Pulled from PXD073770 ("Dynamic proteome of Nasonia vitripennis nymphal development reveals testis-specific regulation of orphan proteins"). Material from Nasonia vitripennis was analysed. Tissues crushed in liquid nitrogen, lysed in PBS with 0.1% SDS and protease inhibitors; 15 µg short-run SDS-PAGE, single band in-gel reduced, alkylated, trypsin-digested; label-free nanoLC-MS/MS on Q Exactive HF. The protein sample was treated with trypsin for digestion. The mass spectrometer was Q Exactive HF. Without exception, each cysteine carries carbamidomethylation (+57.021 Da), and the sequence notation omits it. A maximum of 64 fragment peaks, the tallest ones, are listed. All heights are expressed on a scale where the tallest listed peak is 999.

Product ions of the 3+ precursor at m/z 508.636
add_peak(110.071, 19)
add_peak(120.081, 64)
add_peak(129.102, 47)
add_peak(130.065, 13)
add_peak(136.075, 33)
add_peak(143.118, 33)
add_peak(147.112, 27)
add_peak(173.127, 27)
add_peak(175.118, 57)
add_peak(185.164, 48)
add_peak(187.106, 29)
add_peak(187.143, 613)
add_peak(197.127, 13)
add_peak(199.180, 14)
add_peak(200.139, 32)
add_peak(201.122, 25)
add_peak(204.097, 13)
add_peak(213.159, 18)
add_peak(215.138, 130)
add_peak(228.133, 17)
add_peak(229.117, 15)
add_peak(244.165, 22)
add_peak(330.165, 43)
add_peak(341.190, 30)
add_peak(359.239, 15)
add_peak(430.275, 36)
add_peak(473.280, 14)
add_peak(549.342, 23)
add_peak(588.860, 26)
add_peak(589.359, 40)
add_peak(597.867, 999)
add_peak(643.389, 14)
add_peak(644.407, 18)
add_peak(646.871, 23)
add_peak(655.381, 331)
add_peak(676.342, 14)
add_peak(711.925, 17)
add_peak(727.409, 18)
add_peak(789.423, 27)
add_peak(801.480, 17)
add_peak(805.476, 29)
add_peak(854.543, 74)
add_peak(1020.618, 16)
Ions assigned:
y1+ +R	175.118
y3+ +LA	359.239
y4+ +A	430.275
y6+ +TI	644.407
y8+ +PI	854.543
y10++ +SR	549.342
y11++ +P	597.867
y12++ +D	655.381
y13++ +L	711.925
b2+ +TL	215.138
b3+ +D	330.165
y11-H2O++	588.860
y11-NH3++	589.359
y12-NH3++	646.871
b2-H2O+	197.127
a2+	187.143
LD-CO internal	201.122
LD internal	229.117
PSR internal	341.190
Best match: TLDPSRPITIALAR (0.99)
Chemical formula: C67H118N20O20
Cleavages seen: 9 of 13
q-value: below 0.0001
Stretches of unproven order: S5-R6, P7-I8, T9-I10, L12-A13